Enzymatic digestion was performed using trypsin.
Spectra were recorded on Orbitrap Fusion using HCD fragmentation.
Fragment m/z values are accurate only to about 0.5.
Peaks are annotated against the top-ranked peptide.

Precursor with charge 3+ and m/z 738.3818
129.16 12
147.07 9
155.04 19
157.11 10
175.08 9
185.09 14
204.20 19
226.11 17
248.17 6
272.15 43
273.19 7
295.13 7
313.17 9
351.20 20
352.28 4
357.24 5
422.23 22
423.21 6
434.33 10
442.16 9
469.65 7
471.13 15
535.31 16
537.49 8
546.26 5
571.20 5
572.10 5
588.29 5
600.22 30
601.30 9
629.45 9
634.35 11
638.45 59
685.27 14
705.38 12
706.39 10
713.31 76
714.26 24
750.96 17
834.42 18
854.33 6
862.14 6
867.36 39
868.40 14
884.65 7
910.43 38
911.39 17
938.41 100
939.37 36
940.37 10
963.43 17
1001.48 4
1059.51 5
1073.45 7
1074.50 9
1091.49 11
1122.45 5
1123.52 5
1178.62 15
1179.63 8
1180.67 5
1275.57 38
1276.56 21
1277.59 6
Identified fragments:
  147.07 y1+
  204.20 y2+
  351.20 y3+
  352.28 y3+ M+1
  357.24 b6++
  422.23 y4+
  423.21 y4+ M+1
  434.33 b8++
  469.65 b9++
  471.13 b4+
  535.31 y5+
  546.26 y10++
  600.22 b5+
  601.30 b5+ M+1
  629.45 y12-H2O++
  634.35 y6+
  638.45 y12++
  685.27 a6+
  705.38 y7+
  713.31 b6+
  714.26 b6+ M+1
  750.96 y15++
  834.42 y8+
  867.36 b8+
  868.40 b8+ M+1
  910.43 a9+
  938.41 b9+
  939.37 b9+ M+1
  963.43 y9+
  1073.45 y10-H2O+
  1074.50 y10-NH3+
  1091.49 y10+
  1122.45 b11+
  1178.62 y11+
  1179.63 y11+ M+1
  1275.57 y12+
  1276.56 y12+ M+1
Candidates:
- RQAN(+0.98)ELPGAPSQEEAVIAFGK: 75%
- RQ(+0.98)ANELPGAPSQEEAVIAFGK: 25%